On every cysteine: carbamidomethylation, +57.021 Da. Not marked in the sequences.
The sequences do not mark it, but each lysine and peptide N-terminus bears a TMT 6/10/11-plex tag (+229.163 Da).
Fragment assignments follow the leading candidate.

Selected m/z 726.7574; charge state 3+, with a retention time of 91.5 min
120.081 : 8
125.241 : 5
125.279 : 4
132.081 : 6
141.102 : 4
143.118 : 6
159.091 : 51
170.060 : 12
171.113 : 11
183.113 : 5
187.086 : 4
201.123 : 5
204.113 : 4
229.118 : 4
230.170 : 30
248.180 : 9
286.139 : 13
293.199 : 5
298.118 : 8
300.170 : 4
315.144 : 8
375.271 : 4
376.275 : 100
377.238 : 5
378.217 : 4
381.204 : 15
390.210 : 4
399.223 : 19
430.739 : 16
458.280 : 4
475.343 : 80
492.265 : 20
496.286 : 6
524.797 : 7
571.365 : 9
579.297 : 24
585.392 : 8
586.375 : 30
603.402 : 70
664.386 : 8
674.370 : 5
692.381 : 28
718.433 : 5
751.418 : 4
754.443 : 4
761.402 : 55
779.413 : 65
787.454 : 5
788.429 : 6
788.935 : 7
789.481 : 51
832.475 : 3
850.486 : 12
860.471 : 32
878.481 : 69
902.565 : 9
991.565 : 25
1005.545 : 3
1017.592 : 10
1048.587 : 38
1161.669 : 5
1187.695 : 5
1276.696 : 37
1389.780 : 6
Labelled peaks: y1 +K (376.275), y2 +V (475.343), y3 +Q (603.402), y4 +W (789.481), y5 +L (902.565), y6 +D (1017.592), y8 +GL (1187.695), b1 +F (377.238), b2 +D (492.265), b3 +S (579.297), b4 +I (692.381), b5 +S (779.413), b6 +V (878.481), b7 +L (991.565), b8 +G (1048.587), b9 +L (1161.669), b10 +D (1276.696), b11 +L (1389.780), y3-H2O (585.392), y3-NH3 (586.375), b4-H2O (674.370), b5-H2O (761.402), b6-H2O (860.471), a4 (664.386), a5 (751.418), a6 (850.486), int. LG-CO (143.118), int. LG (171.113), int. SI-H2O (183.113), int. SI (201.123), int. LD (229.118), int. GLD (286.139), int. LW (300.170), int. WQ (315.144), int. LGLD (399.223), immonium F (120.081), immonium W (159.091), intact tag (230.170)
ID: FDSISVLGLDLWQVK
Conf.: 99%
Competing matches: nothing close
Monoisotopic mass: 2177.2502 Da | Precursor mass error: +0.1 ppm | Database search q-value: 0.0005 | Source protein: Calreticulin (A0A8C5F686) | Precursor neutral mass: 2177.250 Da | Order not fixed by the main ion series: none

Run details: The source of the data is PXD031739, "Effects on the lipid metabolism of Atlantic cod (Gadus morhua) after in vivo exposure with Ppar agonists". Sample species: Gadus morhua. Recorded for this sample: material: liver. Proteins were subjected to digestion with trypsin. For these measurements the instrument was Q Exactive and fragmentation was done by HCD.